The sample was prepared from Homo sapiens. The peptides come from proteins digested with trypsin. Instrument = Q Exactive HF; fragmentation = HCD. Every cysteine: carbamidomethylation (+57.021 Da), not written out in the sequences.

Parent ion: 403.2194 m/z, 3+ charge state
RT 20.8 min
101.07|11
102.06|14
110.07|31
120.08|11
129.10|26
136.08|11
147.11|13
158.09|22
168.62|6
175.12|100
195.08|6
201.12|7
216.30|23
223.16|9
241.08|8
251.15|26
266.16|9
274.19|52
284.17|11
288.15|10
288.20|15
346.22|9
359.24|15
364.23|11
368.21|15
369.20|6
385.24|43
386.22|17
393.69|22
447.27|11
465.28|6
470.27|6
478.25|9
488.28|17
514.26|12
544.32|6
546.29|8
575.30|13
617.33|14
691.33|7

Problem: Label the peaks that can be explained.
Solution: {"147.11": "y(1)", "284.17": "y(2)", "514.26": "y(4)", "251.15": "b(2)", "364.23": "b(3)", "465.28": "b(4)", "129.10": "y(1)-18", "266.16": "y(2)-18", "346.22": "b(3)-18", "447.27": "b(4)-18", "223.16": "a(2)", "101.07": "imm. Q", "102.06": "imm. E", "110.07": "imm. H"}

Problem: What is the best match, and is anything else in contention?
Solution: HLITTQTEHK
Match probability: 99%
Alternatives: none

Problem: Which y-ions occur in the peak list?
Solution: y1, y2 and y4.